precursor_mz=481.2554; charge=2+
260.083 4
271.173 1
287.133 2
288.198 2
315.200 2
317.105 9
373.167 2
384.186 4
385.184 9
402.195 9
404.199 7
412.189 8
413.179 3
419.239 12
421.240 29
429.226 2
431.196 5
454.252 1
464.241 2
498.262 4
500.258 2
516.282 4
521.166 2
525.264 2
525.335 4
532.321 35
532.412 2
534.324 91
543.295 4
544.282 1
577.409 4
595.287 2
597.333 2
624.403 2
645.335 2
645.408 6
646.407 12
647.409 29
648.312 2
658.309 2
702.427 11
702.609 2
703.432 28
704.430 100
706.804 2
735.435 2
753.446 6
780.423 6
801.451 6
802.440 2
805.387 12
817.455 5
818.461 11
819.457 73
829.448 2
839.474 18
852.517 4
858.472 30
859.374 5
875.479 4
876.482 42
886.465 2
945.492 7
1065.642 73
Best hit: SGDGLIMIR
ID confidence: 90%
Calculated monoisotopic mass: 960.5063 Da | Precursor mass error: -10.4 ppm | Backbone bonds with an ion: 6 of 8 | Species: Periconia digitata | Residues the ladder does not order: S1-G2, I8-R9
Fragment matches: 288.198 y2; 419.239 y3; 532.321 y4; 645.408 y5; 702.427 y6; 817.455 y7; 260.083 b3; 317.105 b4; 271.173 y2-NH3; 429.226 y8-NH3^2; 412.189 b5-H2O; 525.264 b6-H2O

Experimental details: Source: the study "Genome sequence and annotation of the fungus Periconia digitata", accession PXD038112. The sample was prepared from Periconia digitata. Enzymatic digestion was performed using trypsin. Run on timsTOF Pro.